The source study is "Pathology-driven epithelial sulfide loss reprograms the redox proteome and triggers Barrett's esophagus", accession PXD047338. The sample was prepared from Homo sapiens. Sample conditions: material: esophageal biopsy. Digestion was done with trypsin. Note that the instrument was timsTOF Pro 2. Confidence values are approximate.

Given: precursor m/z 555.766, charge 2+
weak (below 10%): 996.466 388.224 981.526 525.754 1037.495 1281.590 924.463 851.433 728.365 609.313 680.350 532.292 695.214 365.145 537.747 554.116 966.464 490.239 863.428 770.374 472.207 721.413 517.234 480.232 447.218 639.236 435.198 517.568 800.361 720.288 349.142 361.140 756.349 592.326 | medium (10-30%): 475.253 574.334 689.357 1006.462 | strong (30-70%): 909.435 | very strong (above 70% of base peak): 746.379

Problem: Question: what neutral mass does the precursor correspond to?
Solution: Taking the proton mass 1.00728 off the m/z and then multiplying by 2 gives 1109.517 Da.

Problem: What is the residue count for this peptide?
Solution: It has 11 residues.

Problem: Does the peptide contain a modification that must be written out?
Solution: No reportable modification.

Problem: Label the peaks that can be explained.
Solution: y(4) at 388.224; y(5) +S at 475.253; y(6) +V at 574.334; y(7) +D at 689.357; y(8) +G at 746.379; y(9) +Y at 909.435; y(10) +S at 996.466; b(3) +NSY at 365.145; y(8)-H2O at 728.365

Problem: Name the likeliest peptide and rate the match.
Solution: NSYGDVSGGVR, probability 99%

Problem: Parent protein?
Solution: Actin-binding LIM protein 1 (ABLIM1, O14639), residues 676 to 686.

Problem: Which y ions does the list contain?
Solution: y4, y5, y6, y7, y8, y9 and y10.

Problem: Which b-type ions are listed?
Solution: b3.

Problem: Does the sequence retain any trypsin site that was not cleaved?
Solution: Missed cleavages: none.